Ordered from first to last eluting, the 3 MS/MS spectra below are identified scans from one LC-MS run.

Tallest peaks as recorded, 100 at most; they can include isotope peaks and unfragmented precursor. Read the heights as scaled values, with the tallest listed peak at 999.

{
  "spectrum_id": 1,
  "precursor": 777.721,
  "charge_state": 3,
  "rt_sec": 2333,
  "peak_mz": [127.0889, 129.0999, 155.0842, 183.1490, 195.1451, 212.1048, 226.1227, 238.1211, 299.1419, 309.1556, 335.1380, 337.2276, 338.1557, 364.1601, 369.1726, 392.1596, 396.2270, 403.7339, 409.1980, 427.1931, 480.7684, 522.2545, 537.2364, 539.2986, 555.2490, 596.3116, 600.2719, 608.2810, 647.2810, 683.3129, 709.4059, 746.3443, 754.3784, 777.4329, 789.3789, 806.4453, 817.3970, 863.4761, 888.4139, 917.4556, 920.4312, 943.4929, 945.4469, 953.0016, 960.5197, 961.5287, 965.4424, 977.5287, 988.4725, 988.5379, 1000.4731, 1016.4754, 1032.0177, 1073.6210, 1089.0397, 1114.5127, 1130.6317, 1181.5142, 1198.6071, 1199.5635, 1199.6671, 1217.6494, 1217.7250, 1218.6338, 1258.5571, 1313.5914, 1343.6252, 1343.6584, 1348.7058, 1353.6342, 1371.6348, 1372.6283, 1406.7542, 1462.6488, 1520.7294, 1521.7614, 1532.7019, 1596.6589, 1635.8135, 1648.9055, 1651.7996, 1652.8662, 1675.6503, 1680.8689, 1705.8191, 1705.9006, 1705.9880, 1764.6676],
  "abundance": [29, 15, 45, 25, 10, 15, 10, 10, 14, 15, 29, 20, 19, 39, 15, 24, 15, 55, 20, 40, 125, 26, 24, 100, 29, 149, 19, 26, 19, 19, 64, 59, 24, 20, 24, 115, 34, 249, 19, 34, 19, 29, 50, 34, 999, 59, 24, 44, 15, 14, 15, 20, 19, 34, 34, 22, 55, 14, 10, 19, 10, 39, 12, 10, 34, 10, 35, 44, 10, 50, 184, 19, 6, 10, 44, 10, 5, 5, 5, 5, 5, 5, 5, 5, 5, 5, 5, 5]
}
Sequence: GPGGSAGAAGKDGMSGLPGPIGPP(ox)GPR
ID confidence: 0.85
Not ruled out: GPGGSAGAAGKDGMSGLPGPIGPPGP(ox)R [0.05]; GPGGSAGAAGKDGMSGLPGPIGP(ox)PGPR [0.05]
Residues the ladder does not order: G1-P2, S5-A6, G7-A8, D12-G13, P24-R27
Ion assignments for the leading candidate:
127.0889: a2
155.0842: b2
212.1048: b3
403.7339: y8(2+)
427.1931: b6
480.7684: y10(2+)
537.2364: b8-H2O
539.2986: y5
555.2490: b8
596.3116: y6
608.2810: b9-H2O
683.3129: b10
709.4059: y7
806.4453: y8
863.4761: y9
888.4139: b22-NH3(2+)
943.4929: y10-NH3
945.4469: b23(2+)
953.0016: y21(2+)
960.5197: y10
961.5287: y10 isotope
965.4424: b13-H2O
1032.0177: y23(2+)
1073.6210: y11
1089.0397: y25(2+)
1114.5127: b14
1130.6317: y12
1199.6671: y13-H2O
1217.6494: y13
1258.5571: b16
1348.7058: y14
1353.6342: b17-H2O
1371.6348: b17
1372.6283: b17 isotope
1520.7294: y16
1705.9006: y18

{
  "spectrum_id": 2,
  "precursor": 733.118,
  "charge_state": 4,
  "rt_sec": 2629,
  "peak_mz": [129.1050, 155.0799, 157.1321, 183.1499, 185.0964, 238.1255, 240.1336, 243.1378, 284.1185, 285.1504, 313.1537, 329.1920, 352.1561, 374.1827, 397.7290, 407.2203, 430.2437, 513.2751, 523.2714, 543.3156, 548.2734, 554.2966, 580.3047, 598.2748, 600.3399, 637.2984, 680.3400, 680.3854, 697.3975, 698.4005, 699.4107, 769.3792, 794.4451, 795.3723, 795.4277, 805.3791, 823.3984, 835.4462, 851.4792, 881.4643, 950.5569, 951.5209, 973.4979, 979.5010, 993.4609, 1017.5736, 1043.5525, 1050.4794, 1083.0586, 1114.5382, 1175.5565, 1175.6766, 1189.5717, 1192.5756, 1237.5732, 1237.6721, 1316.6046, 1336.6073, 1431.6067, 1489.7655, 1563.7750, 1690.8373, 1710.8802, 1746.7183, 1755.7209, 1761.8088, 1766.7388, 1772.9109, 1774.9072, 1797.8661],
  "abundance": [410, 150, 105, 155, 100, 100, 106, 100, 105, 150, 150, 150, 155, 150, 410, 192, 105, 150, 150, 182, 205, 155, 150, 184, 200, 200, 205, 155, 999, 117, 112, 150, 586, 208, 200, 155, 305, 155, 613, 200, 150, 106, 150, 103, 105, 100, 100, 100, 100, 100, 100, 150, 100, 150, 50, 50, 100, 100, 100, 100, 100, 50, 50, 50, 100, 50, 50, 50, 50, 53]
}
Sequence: GM(ox)TGPIGSAGPSGAPGEKGEPGAVGPPGLTGPR
ID confidence: 0.90
Residues the ladder does not order: G1-A14, P15-E20, P21-A23, G31-R33
Ion assignments:
329.1920: y3
397.7290: y8(2+)
430.2437: y4
543.3156: y5
600.3399: y6
680.3854: y7-NH3
697.3975: y7
698.4005: y7 isotope
794.4451: y8
851.4792: y9
950.5569: y10
1175.6766: y13
1772.9109: y19

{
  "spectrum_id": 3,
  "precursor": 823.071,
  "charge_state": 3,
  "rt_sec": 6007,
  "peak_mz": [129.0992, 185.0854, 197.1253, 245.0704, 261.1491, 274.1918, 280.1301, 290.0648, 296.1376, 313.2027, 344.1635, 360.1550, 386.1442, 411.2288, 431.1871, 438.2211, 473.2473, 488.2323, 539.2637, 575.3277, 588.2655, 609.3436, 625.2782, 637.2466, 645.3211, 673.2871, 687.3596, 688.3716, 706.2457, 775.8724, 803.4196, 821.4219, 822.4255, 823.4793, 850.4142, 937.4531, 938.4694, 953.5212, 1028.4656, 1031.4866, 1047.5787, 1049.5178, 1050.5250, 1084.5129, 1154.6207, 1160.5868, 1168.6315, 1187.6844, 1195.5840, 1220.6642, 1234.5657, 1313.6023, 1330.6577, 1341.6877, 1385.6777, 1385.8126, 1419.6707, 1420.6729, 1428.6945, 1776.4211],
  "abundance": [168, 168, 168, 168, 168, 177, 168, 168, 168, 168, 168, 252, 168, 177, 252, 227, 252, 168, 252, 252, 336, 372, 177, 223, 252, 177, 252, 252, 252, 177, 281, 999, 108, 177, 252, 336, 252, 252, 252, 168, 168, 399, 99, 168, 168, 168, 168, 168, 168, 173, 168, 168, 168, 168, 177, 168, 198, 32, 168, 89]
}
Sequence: AFKDIDIEDLEELDPDFIMAK
ID confidence: 0.90
Residues the ladder does not order: A1-I5, D6-I7, E8-L10, L13-D14, P15-D16, F17-K21
Ion assignments:
360.1550: int PDF
575.3277: b5
609.3436: y5
645.3211: b11(2+)
803.4196: b7
821.4219: y7
822.4255: y7 isotope
1049.5178: y9
1050.5250: y9 isotope
1160.5868: b10

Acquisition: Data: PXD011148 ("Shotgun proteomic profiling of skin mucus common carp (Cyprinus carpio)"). The sample was obtained from Cyprinus carpio. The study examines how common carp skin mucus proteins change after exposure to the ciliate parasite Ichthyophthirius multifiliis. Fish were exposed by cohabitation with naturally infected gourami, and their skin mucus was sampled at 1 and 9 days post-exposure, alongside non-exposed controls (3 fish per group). Experimental condition: material: skin mucus; treatment: non-exposed control; group: non-exposed control. The protein sample was treated with trypsin for digestion. Measurements were performed with TripleTOF 5600 as the instrument.